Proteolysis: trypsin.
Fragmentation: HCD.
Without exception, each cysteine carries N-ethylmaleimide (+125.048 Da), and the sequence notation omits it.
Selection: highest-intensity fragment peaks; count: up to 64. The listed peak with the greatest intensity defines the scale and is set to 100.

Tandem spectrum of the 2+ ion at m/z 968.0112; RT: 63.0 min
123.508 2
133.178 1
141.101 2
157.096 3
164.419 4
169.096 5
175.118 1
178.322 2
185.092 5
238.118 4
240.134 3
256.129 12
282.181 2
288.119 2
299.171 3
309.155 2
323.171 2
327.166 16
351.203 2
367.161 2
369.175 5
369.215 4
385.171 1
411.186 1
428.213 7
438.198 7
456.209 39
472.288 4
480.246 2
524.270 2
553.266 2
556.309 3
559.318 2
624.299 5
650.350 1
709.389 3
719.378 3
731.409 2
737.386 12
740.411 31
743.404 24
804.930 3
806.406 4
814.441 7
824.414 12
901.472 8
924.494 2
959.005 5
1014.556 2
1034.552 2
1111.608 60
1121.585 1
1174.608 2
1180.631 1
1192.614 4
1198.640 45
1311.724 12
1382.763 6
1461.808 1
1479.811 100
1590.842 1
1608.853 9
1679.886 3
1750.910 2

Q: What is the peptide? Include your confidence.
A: SPAAEPALSPLSAPSSPSLR - very strong

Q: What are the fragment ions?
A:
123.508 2 ?
133.178 1 ?
141.101 2 internal PA-CO
157.096 3 a2
164.419 4 ?
169.096 5 internal PA
175.118 1 y1
178.322 2 ?
185.092 5 b2
238.118 4 b3-H2O
240.134 3 internal PAA
256.129 12 b3
282.181 2 internal PAL
288.119 2 ?
299.171 3 a4
309.155 2 b4-H2O
323.171 2 ?
327.166 16 b4
351.203 2 ?
367.161 2 ?
369.175 5 internal PAAE
369.215 4 internal PALS
385.171 1 ?
411.186 1 ?
428.213 7 a5
438.198 7 b5-H2O
456.209 39 b5
472.288 4 y4
480.246 2 ?
524.270 2 ?
553.266 2 b6
556.309 3 y11^2+
559.318 2 y5
624.299 5 b7
650.350 1 ?
709.389 3 a8
719.378 3 b8-H2O
731.409 2 y15-H2O^2+
737.386 12 b8
740.411 31 y15^2+
743.404 24 y7
804.930 3 y16^2+
806.406 4 b9-H2O
814.441 7 y8
824.414 12 b9
901.472 8 y9
924.494 2 y19^2+
959.005 5 prec-H2O^2+
1014.556 2 y10
1034.552 2 b11
1111.608 60 y11
1121.585 1 b12
1174.608 2 b13-H2O
1180.631 1 y12-H2O
1192.614 4 b13
1198.640 45 y12
1311.724 12 y13
1382.763 6 y14
1461.808 1 y15-H2O
1479.811 100 y15
1590.842 1 y16-H2O
1608.853 9 y16
1679.886 3 y17
1750.910 2 ?